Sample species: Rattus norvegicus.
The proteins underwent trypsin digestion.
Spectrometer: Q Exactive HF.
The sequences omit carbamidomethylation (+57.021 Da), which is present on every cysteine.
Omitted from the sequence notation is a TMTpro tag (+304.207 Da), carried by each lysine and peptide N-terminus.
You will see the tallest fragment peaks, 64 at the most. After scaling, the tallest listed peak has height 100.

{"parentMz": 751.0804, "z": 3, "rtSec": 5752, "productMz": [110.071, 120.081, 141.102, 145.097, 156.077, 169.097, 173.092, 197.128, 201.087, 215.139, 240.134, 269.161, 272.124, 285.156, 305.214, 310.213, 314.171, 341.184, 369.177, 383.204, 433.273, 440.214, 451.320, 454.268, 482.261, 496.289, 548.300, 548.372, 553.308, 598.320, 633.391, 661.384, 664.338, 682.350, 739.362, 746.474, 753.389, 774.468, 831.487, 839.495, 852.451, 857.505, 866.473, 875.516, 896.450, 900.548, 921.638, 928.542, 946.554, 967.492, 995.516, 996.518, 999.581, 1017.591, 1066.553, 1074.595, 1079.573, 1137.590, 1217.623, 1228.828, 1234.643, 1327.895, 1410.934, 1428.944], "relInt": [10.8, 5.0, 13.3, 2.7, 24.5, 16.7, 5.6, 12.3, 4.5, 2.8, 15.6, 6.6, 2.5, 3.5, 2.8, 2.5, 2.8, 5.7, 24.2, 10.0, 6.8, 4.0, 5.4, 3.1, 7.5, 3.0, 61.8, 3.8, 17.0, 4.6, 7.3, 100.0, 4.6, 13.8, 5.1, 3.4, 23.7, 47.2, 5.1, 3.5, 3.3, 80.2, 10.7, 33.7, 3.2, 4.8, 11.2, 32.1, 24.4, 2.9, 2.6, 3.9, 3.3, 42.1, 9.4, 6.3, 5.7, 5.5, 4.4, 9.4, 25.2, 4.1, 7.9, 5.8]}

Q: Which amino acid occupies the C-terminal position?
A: H (histidine).

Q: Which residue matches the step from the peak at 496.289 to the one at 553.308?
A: A difference of 57.019 is observed; it matches glycine (G), residue mass 57.021.

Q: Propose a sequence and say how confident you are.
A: QDLLTAAPAAEIAEGLNLH, 0.99

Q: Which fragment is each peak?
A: y1 = 156.08, y2 = 269.16, y3 = 383.20, y4 = 496.29, y5 = 553.31, y6 = 682.35, y7 = 753.39, y8 = 866.47, y9 = 995.52, y10 = 1066.55, y11 = 1137.59, y12 = 1234.64, b1 = 433.27, b2 = 548.30, b3 = 661.38, b4 = 774.47, b5 = 875.52, b6 = 946.55, b7 = 1017.59, y4-NH3++ = 240.13, y6-H2O = 664.34, y12-NH3 = 1217.62, b5-H2O = 857.51, b6-H2O = 928.54, b7-H2O = 999.58, a3 = 633.39, a4 = 746.47, internal AP-CO = 141.10, internal TA-CO = 145.10, internal AP = 169.10, internal TA = 173.09, internal LT-H2O = 197.13, internal AE = 201.09, internal LT = 215.14, internal AAE = 272.12, internal GLN = 285.16, internal AEI = 314.17, internal TAAP = 341.18, internal PAAE = 369.18, internal PAAEI = 482.26, Imm-H = 110.07, whole tag = 305.21

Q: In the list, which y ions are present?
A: y1, y2, y3, y4, y5, y6, y7, y8, y9, y10, y11 and y12.

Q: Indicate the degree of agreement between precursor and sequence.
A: Using the theoretical m/z of 751.0800, one obtains an error of +0.6 ppm.

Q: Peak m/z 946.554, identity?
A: That's b6 at m/z 946.554, in other words the first 6 residues (QDLLTA), charge 1+.